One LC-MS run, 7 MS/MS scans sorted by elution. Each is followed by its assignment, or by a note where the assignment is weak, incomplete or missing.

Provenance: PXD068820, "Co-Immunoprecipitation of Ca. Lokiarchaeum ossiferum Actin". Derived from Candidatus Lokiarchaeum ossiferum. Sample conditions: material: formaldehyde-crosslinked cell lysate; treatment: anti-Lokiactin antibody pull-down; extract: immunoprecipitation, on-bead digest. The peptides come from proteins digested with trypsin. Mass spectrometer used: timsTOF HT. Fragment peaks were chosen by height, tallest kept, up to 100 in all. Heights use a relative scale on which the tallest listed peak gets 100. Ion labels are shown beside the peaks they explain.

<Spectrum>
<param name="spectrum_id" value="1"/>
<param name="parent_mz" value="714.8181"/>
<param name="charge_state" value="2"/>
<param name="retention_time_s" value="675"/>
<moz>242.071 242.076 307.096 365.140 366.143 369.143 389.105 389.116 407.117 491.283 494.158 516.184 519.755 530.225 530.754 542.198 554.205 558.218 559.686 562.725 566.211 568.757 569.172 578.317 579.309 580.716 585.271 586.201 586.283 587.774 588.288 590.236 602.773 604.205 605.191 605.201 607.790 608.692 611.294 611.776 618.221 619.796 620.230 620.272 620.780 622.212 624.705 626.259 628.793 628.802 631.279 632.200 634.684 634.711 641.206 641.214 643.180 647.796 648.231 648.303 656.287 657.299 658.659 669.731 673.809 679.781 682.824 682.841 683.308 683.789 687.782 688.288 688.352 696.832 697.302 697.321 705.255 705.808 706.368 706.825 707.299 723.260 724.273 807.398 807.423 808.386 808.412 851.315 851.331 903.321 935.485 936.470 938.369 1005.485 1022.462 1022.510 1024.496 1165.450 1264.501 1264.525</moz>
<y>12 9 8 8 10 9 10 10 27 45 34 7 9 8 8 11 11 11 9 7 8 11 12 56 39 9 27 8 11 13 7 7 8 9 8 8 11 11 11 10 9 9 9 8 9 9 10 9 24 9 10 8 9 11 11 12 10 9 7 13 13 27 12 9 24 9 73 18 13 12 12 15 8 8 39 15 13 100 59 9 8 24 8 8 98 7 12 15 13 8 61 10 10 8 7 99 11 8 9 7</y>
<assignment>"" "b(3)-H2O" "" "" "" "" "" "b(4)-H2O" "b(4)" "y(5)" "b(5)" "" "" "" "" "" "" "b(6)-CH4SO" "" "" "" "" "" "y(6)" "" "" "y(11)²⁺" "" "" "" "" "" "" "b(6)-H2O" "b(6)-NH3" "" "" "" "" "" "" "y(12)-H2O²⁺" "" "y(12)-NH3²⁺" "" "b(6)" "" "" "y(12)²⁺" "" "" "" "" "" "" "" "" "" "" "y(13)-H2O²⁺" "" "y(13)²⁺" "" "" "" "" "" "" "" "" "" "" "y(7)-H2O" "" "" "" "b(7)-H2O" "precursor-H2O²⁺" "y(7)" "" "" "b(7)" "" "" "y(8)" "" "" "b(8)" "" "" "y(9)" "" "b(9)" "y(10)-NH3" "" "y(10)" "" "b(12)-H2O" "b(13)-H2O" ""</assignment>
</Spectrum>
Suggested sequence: DGSM[Oxidation]SQTQSGSTVK
ID confidence: 0.99
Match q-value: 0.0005
Residues whose order the peaks leave open: G10-K14

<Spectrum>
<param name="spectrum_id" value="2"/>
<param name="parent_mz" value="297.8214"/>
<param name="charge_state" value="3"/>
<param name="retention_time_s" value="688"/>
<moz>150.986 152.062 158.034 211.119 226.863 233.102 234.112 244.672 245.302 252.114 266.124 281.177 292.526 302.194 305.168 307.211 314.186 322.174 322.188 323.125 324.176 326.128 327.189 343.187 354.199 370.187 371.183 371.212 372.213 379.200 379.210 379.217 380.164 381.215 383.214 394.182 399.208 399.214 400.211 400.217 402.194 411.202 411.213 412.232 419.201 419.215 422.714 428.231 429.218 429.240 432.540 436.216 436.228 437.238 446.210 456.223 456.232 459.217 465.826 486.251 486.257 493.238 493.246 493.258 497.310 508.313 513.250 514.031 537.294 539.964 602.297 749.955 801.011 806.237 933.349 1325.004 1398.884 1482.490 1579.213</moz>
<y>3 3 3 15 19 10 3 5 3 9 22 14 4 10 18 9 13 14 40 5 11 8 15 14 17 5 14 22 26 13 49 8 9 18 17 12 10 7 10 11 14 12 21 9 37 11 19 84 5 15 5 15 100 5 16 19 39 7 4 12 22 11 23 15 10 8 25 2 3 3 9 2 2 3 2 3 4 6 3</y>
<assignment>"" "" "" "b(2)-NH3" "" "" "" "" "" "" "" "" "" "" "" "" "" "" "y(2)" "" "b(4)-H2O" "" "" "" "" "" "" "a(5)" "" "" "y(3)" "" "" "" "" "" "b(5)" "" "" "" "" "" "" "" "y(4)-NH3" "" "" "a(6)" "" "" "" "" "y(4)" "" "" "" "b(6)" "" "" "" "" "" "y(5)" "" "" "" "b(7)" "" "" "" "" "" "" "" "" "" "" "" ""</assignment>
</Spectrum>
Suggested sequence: GR[Methyl]GGGGGGFR
ID confidence: 0.40

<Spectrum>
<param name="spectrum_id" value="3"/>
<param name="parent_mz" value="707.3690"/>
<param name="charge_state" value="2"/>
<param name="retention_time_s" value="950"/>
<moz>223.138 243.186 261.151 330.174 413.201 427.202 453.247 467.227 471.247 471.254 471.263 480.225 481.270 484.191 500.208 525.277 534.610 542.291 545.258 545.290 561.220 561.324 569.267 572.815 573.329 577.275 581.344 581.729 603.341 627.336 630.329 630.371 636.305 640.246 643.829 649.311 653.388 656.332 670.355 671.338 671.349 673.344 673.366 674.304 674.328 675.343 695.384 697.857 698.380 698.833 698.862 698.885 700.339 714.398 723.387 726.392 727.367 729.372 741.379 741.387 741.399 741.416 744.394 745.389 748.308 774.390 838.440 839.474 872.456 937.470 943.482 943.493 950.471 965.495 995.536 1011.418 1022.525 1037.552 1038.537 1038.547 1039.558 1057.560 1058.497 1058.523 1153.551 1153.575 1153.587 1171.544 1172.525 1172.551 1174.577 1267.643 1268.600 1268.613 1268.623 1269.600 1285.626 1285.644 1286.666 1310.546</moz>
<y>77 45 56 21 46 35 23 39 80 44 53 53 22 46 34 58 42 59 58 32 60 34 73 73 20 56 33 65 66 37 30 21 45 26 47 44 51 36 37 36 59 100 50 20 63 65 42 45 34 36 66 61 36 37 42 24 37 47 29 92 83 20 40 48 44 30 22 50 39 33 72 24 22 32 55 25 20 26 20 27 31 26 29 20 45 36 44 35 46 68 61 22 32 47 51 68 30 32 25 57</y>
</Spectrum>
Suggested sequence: none found

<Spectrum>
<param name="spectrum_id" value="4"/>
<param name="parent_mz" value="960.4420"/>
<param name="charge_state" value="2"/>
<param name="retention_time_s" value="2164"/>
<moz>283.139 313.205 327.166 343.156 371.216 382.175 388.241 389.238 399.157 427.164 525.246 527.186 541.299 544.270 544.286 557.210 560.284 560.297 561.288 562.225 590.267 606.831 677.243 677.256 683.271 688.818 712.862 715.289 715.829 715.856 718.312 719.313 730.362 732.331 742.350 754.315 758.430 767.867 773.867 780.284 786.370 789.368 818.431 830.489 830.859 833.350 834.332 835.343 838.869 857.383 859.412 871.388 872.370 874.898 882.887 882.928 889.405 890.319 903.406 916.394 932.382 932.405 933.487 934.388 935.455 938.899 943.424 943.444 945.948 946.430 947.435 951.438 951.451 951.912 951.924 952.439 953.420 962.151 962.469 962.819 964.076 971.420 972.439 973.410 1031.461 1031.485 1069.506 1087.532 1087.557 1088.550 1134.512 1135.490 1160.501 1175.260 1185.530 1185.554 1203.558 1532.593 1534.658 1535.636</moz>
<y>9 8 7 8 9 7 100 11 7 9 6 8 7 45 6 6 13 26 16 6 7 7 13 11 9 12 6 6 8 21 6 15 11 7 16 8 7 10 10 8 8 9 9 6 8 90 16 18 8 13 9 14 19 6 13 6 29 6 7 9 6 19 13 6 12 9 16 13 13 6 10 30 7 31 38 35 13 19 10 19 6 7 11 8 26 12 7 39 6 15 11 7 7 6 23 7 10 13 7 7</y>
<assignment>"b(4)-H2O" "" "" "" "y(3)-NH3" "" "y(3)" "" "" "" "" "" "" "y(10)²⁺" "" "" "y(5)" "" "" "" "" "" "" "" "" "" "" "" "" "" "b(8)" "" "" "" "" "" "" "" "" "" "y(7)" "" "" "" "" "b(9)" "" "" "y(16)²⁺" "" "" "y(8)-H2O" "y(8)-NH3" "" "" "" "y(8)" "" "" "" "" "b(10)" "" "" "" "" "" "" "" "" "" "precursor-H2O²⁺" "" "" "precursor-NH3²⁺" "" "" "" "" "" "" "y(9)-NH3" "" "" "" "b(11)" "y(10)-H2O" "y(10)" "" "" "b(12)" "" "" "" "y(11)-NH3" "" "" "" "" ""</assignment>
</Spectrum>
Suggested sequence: GVSGSCNIDVVCPEGDGRR
ID confidence: 0.90
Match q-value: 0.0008
Residues whose order the peaks leave open: G1-S3, G4-I8, P13-E14, G15-D16, G17-R19

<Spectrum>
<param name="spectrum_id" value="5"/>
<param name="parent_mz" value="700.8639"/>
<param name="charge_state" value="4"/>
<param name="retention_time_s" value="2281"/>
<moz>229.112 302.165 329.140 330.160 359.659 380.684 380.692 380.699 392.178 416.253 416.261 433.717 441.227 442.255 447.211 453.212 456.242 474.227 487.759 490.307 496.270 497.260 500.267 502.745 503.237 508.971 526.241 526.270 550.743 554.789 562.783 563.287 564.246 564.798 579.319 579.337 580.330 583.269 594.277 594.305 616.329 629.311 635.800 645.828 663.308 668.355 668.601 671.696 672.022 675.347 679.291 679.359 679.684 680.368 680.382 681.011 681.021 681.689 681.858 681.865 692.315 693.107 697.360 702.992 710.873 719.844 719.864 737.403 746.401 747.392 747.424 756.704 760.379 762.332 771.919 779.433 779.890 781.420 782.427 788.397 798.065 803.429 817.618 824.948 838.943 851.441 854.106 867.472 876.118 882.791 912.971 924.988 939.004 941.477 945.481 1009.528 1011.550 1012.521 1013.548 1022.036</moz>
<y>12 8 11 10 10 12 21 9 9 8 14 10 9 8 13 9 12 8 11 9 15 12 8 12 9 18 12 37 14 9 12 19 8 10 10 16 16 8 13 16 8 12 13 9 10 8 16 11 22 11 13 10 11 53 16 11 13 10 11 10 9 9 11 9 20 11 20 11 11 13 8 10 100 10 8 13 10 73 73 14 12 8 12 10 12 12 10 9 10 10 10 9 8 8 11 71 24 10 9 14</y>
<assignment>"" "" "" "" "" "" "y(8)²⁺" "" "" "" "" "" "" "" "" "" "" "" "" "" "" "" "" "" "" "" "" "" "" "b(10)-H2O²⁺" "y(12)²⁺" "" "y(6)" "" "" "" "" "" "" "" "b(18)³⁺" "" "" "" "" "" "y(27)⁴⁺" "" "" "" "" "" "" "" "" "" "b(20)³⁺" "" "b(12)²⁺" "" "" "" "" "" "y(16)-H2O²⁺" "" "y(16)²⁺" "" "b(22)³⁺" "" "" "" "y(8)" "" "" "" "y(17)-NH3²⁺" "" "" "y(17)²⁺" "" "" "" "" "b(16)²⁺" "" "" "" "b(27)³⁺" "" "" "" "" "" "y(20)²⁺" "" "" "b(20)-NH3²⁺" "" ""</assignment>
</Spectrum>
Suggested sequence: ELGLNREVTNVHGSGIGLGHPVGCTGAR
ID confidence: 0.70

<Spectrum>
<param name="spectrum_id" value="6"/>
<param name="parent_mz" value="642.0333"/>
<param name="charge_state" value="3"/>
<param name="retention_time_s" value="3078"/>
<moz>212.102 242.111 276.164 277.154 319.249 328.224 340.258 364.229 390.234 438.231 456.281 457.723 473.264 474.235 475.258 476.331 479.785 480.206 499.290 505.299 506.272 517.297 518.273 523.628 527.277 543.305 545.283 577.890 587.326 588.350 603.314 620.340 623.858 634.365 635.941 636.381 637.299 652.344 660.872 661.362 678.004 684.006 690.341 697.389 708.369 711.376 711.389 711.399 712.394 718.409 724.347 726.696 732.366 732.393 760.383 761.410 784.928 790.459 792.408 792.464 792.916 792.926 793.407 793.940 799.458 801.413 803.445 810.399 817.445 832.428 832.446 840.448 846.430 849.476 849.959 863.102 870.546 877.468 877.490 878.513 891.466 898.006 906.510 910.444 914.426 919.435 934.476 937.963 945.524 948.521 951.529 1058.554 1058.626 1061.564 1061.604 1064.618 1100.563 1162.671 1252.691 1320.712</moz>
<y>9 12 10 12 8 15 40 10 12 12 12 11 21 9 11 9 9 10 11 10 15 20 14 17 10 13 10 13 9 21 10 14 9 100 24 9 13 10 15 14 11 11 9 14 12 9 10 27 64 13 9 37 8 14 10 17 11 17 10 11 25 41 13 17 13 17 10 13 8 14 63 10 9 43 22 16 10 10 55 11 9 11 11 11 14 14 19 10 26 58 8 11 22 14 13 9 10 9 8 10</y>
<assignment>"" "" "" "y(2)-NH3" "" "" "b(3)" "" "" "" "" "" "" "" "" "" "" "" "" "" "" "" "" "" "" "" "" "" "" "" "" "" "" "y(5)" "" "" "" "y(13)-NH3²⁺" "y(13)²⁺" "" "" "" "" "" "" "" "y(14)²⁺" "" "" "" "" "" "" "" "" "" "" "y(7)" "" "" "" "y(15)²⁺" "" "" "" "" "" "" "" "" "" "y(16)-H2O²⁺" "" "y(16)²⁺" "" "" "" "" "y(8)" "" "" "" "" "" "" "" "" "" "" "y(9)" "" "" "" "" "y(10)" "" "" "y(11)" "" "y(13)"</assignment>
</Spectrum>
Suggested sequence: LLIYTASTLASGVPSRFK
ID confidence: 0.75

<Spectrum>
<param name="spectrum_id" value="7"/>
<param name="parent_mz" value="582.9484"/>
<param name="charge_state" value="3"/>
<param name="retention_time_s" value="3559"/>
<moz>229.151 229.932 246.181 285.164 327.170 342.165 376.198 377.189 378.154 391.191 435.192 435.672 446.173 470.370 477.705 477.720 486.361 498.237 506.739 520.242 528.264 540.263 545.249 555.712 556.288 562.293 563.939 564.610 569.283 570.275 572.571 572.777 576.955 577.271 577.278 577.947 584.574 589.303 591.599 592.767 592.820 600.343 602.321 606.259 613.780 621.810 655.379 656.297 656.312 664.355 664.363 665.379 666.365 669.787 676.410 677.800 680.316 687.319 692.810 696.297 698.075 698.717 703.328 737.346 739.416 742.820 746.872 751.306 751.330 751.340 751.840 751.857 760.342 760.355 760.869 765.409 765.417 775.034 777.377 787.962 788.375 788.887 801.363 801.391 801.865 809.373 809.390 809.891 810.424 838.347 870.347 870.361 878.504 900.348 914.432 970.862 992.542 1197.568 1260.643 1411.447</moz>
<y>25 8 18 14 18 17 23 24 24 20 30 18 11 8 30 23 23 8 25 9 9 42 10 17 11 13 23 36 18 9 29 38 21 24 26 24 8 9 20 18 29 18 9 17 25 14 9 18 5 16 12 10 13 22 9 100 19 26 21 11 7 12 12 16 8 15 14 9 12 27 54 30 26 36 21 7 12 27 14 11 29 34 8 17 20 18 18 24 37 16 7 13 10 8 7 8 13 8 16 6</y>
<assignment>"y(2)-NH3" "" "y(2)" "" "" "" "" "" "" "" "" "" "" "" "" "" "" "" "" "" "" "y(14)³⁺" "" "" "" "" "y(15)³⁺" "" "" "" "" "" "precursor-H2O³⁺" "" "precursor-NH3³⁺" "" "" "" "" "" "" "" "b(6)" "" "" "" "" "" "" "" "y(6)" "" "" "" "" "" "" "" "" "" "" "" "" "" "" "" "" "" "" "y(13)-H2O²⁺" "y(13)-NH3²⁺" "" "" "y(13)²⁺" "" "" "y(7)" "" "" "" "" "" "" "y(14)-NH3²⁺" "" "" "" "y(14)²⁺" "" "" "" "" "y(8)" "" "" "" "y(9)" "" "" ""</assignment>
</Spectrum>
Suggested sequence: GAVFNLDNITAAEFVK with a calcium ion in place of two protons (+37.947 Da) (unlocalised)
ID confidence: 0.90